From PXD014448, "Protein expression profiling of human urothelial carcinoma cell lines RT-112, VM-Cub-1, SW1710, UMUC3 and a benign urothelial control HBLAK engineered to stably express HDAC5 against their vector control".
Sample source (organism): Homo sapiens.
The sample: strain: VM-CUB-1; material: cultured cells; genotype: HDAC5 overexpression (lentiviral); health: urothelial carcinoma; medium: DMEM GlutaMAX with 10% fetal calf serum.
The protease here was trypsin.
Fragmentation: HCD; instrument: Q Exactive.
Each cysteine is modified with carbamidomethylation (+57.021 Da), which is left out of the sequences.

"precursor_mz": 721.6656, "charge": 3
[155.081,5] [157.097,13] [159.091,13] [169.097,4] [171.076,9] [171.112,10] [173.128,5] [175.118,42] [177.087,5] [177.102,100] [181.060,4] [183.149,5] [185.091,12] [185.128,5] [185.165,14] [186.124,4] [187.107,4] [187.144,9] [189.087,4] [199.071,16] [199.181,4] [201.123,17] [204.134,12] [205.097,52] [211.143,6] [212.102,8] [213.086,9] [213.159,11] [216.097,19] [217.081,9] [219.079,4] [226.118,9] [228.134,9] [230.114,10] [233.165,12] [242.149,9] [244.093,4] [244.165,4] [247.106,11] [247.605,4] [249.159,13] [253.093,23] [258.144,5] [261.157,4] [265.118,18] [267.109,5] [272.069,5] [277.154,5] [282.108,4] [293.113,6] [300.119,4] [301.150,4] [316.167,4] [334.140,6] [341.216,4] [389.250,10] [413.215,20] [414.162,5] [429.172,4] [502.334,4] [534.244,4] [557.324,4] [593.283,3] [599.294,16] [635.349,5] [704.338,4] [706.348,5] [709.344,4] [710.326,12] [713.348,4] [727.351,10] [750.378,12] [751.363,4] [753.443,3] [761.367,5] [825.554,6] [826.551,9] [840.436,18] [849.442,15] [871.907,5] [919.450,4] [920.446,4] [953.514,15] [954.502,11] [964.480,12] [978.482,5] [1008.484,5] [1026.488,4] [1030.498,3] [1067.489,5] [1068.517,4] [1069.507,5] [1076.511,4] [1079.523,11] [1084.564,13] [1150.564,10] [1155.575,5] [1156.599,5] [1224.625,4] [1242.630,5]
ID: GFESPSDNSSAMLLQWHEK
Confidence: high, 99%
PTMs: none
Intensity explained: 34%
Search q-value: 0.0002
Source protein: Actin-related protein 2/3 complex subunit 5 (ARPC5, O15511)
Residues: 113-131
Peak identities: y3+ (413.22), y4+ (599.29), y5+ (727.35), y6+ (840.44), y7+ (953.51), y8+ (1084.56), y10+ (1242.63), y15++ (871.91), b2+ (205.10), b3+ (334.14), y2-H2O+ (258.14), y5-H2O+ (709.34), y5-NH3+ (710.33), y10-H2O+ (1224.63), y12-H2O++ (713.35), a2+ (177.10), internal-PSD-H2O (282.11), internal-PSD (300.12), internal-AML (316.17), internal-PSDN (414.16), immonium W (159.09)